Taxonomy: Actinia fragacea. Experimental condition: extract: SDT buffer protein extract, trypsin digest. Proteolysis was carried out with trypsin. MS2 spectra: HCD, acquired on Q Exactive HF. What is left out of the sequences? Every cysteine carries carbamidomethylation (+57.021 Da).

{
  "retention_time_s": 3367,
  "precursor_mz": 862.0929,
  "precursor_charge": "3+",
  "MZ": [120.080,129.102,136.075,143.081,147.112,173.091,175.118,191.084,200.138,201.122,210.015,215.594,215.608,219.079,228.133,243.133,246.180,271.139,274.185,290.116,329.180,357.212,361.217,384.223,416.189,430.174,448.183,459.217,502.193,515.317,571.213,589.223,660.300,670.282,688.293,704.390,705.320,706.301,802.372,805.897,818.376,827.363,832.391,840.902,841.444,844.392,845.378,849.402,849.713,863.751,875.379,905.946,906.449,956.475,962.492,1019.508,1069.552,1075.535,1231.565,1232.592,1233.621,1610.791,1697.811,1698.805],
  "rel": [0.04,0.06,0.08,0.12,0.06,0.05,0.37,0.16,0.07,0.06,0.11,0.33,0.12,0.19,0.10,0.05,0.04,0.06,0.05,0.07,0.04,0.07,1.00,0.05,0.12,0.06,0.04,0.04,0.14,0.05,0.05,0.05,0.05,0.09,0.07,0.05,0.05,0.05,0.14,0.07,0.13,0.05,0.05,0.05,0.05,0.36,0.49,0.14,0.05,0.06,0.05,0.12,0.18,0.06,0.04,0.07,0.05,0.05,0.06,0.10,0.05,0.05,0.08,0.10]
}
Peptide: SMATGVNIISGTGYYLDHTQSAAVK
Match confidence: 99%
Close rivals: none
Modified residues: none
Molecular formula: C112H178N30O38S
Calculated monoisotopic mass: 2583.2639 Da
Matched intensity: 29%
Backbone bonds with an ion: 14 of 24
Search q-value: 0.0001
From protein: Phosphotriesterase-related protein-like (LOC116288814, A0A6P8H7Q8)
Residues: 115-139
Specificity: one end was not made by the enzyme
Residues the ladder does not order: S1-M2, T4-G5, G11-Y15, T19-A23
Labelled peaks:
- y1-H2O, 129.102
- imm(Y), 136.075
- y1, 147.112
- a2, 191.084
- b2, 219.079
- y2, 246.180
- internal GVN, 271.139
- b3, 290.116
- internal ATGV, 329.180
- internal GVNI, 384.223
- b5-H2O, 430.174
- b5, 448.183
- y7, 704.390
- y15 2+, 805.897
- y16-NH3 2+, 840.902
- y8, 841.444
- y16 2+, 849.402
- y17 2+, 905.946
- y17 2+ M+1, 906.449
- y9, 956.475
- y18 2+, 962.492
- y19 2+, 1019.508
- y10, 1069.552
- y15, 1610.791
- y16, 1697.811
- y16 M+1, 1698.805